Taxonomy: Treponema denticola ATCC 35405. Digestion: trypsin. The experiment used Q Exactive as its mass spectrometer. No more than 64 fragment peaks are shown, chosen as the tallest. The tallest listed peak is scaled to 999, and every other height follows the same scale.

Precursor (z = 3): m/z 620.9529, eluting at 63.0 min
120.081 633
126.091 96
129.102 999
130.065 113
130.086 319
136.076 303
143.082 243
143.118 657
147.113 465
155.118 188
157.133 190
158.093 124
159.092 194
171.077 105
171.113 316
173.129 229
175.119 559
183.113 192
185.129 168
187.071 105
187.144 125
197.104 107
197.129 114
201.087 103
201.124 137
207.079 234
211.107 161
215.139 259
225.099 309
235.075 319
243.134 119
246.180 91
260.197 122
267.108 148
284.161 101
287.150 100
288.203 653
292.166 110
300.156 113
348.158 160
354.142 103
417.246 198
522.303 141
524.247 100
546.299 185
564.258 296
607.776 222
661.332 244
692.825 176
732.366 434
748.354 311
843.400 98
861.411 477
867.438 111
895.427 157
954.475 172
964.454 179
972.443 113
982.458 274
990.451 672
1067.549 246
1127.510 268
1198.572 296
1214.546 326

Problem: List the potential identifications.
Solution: M[+15.9949]SLEGLSHEEWEELR, 0.99

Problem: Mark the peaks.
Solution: y1-NH3+ at 158.093, imm(W) at 159.092, b2-CH4SO+ at 171.077, y1+ at 175.119, a2+ at 207.079, b2+ at 235.075, b3-CH4SO+ at 284.161, y2+ at 288.203, internal-LEG at 300.156, b3+ at 348.158, internal-SHE at 354.142, y3+ at 417.246, y8++ at 564.258, y9++ at 607.776, y11++ at 692.825, y5+ at 732.366, y12-H2O++ at 748.354, y6-H2O+ at 843.400, y6+ at 861.411, y7-H2O+ at 972.443, y7+ at 990.451, y8+ at 1127.510, y9+ at 1214.546